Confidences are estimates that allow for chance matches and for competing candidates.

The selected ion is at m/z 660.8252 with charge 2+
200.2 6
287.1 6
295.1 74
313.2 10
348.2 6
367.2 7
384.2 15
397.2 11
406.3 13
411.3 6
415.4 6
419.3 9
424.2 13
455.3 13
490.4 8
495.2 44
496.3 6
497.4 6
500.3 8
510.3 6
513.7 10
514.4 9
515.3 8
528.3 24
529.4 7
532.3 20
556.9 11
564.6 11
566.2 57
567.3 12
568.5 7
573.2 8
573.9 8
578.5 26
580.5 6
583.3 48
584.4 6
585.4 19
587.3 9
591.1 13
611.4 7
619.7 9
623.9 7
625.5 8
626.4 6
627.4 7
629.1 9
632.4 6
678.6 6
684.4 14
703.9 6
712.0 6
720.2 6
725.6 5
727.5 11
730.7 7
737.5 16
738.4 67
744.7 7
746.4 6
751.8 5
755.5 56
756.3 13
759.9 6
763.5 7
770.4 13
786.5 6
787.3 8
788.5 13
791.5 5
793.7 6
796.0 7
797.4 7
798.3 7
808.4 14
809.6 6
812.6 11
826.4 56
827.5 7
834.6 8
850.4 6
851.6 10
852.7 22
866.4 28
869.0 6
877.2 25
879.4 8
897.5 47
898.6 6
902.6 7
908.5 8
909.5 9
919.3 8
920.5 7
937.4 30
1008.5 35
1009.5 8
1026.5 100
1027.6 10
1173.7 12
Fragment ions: 200.2 is b2, 295.1 is y2, 313.2 is b3, 367.2 is b4-NH3, 384.2 is b4, 424.2 is y3, 455.3 is b5, 495.2 is y4, 496.3 is y4 isotope, 566.2 is y5, 567.3 is y5 isotope, 583.3 is b6, 584.4 is b6 isotope, 684.4 is b7, 720.2 is y7-H2O, 738.4 is y7, 755.5 is b8, 756.3 is b8 isotope, 808.4 is b9-H2O, 809.6 is b9-H2O isotope, 826.4 is b9, 827.5 is b9 isotope, 866.4 is y8, 879.4 is b10-H2O, 897.5 is b10, 898.6 is b10 isotope, 937.4 is y9, 1008.5 is y10, 1026.5 is b11, 1027.6 is b11 isotope, 1173.7 is b12
Possible identities:
  AQLAAQTAAAEFE (prob. 0.99)
Modified residues: none | Molecular formula: C57H89N15O21 | Mass error: +0.1 ppm | Explained intensity: 57% | Species: Schizosaccharomyces pombe | Precursor neutral mass: 1319.636 Da | Order taken from the database: A1-Q2

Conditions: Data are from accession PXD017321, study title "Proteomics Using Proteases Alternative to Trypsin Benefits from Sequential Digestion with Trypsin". Sample origin: Schizosaccharomyces pombe OY26. Experimental condition: strain: oy26; material: whole cell lysate; extract: in-gel digest with GluC. The digesting enzyme was Glu-C. The measurements used LTQ Orbitrap Elite as the mass spectrometer and CID for fragmentation. Fragment masses are of low resolution, good to about 0.5 m/z.